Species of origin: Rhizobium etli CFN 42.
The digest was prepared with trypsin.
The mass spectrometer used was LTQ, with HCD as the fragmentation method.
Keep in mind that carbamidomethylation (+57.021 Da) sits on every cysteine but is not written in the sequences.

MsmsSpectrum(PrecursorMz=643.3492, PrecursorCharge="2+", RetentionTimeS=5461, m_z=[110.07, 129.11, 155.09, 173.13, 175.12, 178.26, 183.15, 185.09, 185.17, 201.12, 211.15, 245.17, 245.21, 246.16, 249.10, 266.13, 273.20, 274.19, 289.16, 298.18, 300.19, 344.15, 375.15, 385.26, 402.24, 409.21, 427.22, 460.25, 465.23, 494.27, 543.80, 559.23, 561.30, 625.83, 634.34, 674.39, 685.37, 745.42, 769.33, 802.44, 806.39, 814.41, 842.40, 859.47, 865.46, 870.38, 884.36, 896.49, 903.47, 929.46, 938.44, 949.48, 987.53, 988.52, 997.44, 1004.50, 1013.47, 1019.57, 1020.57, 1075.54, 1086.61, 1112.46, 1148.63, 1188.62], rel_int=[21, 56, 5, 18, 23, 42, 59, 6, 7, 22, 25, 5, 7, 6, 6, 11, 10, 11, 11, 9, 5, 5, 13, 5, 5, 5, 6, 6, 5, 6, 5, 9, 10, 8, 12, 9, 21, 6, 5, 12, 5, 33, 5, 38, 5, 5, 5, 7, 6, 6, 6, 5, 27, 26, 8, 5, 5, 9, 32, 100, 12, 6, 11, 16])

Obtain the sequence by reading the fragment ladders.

With a charge of 2+, the precursor at m/z 643.3492 amounts to 1284.684 Da as a neutral molecule.

Beginning at water plus a proton (19.018), read the y ions from the C-terminus:
y1 175.12: +156.10 = R
y2 274.19: +99.07 = V
y(n) 460.25: +186.06 = possibly W, or A + D, or E + G (order not shown)
y(n) 561.30: +101.05 = T
y(n) 674.39: +113.09 = L/I
y(n) 745.42: +71.03 = A
y(n) 802.44: +57.02 = G
y(n) 859.47: +57.03 = G
y(n) 988.52: +129.05 = E
y(n) 1075.54: +87.02 = S
y(n) 1188.62: +113.08 = L/I
Delta mass, final y ion to intact peptide (MH+): 97.07 = P

b series read N-terminus first; origin at a proton (1.007):
b2 211.15: +210.14 = possibly L/I + P (order not shown)
b3 298.18: +87.03 = S
b4 427.22: +129.04 = E

Partial sequence: PLSEGGALT{186.06}VR. Mass does not tell L from I, so L stands for either.

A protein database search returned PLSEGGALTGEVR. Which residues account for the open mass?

- GE: calculated 186.064, observed 186.06
Whole peptide: calculated 1284.667 Da, measured 1284.684.

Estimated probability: 90%
Annotation:
1075.54	y11+
183.15	a2+
859.47	y9+
988.52	y10+
211.15	b2+
175.12	y1+
201.12	LS internal
173.13	LS-CO internal
1188.62	y12+
634.34	prec-H2O++
802.44	y8+
274.19	y2+
561.30	y5+
298.18	b3+
674.39	y6+
460.25	y4+
427.22	b4+
745.42	y7+
409.21	b4-H2O+